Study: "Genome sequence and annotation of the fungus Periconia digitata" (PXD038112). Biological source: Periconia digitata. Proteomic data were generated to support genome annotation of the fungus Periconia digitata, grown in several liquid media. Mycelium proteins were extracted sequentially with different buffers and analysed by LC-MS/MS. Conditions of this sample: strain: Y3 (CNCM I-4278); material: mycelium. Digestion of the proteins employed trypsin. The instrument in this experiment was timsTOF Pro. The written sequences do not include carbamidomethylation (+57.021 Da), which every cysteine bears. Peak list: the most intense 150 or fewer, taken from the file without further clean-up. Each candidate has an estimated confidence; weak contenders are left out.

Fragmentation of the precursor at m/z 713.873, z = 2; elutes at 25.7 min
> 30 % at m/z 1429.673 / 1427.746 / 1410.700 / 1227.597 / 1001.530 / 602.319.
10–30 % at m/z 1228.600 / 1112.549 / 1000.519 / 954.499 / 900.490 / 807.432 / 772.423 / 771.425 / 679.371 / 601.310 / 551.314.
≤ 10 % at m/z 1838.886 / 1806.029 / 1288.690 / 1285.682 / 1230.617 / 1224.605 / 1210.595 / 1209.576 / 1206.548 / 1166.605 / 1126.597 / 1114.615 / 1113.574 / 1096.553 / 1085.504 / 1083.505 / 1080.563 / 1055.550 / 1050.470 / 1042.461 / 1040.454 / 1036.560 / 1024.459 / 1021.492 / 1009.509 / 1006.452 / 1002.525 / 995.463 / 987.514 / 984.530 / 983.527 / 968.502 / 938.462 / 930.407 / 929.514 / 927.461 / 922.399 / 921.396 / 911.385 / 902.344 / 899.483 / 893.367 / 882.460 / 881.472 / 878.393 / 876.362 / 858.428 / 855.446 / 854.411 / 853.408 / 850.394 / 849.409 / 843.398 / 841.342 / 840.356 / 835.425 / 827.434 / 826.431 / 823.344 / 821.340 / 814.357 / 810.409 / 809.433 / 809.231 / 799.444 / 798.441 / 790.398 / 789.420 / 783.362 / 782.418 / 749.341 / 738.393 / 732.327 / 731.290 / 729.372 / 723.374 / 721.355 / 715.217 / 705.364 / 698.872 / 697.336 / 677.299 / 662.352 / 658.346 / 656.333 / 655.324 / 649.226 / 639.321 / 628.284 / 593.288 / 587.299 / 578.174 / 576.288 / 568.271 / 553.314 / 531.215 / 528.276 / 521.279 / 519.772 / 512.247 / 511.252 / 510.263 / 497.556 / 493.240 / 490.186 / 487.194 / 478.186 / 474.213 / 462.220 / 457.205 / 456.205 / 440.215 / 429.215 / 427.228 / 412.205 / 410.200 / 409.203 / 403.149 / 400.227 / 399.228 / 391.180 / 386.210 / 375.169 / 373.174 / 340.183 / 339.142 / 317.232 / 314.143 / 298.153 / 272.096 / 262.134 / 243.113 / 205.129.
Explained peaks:
262.134	y2
391.180	y3
601.310	y5
771.425	y7
386.210	y7²⁺
899.483	y8
1000.519	y9
314.143	b4
427.228	b5
528.276	b6
656.333	b7
826.431	b9
1036.560	b11
373.174	y3-H2O
881.472	y8-H2O
882.460	y8-NH3
410.200	b5-NH3
510.263	b6-H2O
511.252	b6-NH3
639.321	b7-NH3
399.228	a5
798.441	a9
705.364	precursor-NH3²⁺
799.444	a9 iso1
827.434	b9 iso1
ID: AAGNITQGLPIEDK
Match probability: 0.90
Modifications: none
Elemental formula: C61H103N17O22
Calculated mass: 1425.7464 Da
Intensity explained: 13%
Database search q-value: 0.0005
From protein: BHLH domain-containing protein (PDIGIT_LOCUS1072, A0A9W4U2U4)
Residues whose order the peaks leave open: A1-N4, G8-L9, P10-I11, D13-K14